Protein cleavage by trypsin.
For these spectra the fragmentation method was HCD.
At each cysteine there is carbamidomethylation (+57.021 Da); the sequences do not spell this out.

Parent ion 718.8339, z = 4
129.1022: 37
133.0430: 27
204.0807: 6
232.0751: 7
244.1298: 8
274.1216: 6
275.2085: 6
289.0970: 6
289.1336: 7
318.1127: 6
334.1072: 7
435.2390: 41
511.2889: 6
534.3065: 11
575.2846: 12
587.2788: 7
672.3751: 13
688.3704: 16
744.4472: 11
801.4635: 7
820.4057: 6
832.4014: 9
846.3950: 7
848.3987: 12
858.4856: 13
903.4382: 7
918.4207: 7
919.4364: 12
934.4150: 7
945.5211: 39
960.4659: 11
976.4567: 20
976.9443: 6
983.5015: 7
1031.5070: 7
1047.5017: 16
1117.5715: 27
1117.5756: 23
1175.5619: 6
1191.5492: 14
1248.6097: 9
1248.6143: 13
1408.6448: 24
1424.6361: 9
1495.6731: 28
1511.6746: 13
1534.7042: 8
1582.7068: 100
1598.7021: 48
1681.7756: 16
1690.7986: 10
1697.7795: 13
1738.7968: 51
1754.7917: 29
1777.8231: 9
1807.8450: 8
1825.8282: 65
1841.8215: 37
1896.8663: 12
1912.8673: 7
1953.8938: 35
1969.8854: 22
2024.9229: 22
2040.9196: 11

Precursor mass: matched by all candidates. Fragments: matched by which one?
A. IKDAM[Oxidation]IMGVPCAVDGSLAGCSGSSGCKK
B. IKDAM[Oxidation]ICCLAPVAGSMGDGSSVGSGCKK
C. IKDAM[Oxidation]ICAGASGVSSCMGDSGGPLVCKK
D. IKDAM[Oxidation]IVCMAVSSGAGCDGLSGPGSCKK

C, sequence IKDAM[Oxidation]ICAGASGVSSCMGDSGGPLVCKK. b and y ions that find a matching peak: 4 for A, 6 for B, 25 for C and 6 for D.

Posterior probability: 99%
Annotated peaks: 129.1022 is y1-H2O | 133.0430 is immonium C(cam) | 204.0807 is CA-CO internal | 232.0751 is CA internal | 244.1298 is KD internal | 274.1216 is IC internal | 275.2085 is y2 | 289.0970 is CAG internal | 289.1336 is CK internal | 334.1072 is DAM[Oxidation] internal | 435.2390 is y3 | 511.2889 is b5-CH4SO | 534.3065 is y4 | 575.2846 is b5 | 587.2788 is b12-H2O++ | 688.3704 is b6 | 744.4472 is y6 | 801.4635 is y7 | 820.4057 is a7 | 848.3987 is b7 | 858.4856 is y8 | 919.4364 is b8 | 945.5211 is y9 | 976.4567 is b9 | 983.5015 is b10-CH4SO | 1047.5017 is b10 | 1117.5715 is y11 | 1191.5492 is b12 | 1248.6097 is y12 | 1408.6448 is y13 | 1495.6731 is y14 | 1582.7068 is y15 | 1681.7756 is y16 | 1738.7968 is y17 | 1825.8282 is y18 | 1896.8663 is y19 | 1953.8938 is y20 | 2024.9229 is y21